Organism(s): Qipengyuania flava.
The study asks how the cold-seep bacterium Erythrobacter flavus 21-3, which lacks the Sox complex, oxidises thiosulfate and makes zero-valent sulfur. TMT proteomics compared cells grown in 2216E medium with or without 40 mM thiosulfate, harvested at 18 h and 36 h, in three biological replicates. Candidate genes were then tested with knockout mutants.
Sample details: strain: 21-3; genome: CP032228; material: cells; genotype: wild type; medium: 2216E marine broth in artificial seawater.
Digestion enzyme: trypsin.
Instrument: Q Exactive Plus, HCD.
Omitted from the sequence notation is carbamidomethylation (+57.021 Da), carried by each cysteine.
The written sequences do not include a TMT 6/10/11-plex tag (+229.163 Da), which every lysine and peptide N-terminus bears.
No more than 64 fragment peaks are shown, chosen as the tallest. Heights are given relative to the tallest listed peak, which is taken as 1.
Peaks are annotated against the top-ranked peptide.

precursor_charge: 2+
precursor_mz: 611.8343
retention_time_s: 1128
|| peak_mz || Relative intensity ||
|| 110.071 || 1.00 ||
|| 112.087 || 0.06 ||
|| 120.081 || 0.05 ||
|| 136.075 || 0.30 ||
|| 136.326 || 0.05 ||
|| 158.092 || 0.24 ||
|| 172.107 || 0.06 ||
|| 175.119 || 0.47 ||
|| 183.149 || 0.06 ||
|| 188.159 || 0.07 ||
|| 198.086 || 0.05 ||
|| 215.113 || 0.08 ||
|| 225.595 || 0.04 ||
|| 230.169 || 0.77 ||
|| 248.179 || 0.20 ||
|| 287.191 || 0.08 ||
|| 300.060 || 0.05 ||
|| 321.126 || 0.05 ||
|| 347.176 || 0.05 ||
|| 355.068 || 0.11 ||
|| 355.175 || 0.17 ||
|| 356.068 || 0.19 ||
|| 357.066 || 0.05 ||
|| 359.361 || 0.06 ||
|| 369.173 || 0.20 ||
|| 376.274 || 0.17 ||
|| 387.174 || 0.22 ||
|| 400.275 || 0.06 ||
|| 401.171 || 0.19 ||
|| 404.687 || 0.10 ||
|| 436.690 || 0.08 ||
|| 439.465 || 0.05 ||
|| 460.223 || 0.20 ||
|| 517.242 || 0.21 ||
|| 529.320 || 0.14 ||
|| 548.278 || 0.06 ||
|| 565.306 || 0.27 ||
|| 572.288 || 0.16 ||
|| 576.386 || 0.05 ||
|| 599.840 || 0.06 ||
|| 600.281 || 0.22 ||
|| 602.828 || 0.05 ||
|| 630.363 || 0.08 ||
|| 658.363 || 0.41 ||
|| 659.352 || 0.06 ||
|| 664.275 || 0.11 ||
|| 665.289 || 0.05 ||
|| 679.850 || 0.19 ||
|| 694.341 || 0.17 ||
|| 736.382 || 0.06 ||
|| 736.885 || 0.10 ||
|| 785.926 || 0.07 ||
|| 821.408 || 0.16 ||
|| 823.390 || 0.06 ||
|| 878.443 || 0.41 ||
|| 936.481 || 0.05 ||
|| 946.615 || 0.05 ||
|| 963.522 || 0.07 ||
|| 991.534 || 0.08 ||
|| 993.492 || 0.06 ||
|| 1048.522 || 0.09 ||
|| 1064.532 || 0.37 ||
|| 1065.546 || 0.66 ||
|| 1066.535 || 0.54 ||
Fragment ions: y1+ at 175.119, y5+ at 565.306, y6+ at 694.341, y7+ at 823.390, y8+ at 936.481, b1+ at 287.191, b2+ at 400.275, b3+ at 529.320, b4+ at 658.363, b5+ at 821.408, b6+ at 878.443, b7+ at 991.534, y1-NH3+ at 158.092, y2-NH3+ at 215.113, y5-NH3+ at 548.278, y8-NH3++ at 460.223, a4+ at 630.363, precursor-H2O++ at 602.828, Imm-R-NH3 at 112.087, Imm-Y at 136.075, whole tag at 230.169
Peptide: GLEEYGLGR
Match confidence: near certain
Formula: C51[13C]4H88N13[15N]O17; Calculated monoisotopic mass: 1221.6556 Da; Precursor error: -1.3 ppm; Share of listed intensity explained: 39%; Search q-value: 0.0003; Residues whose order the peaks leave open: none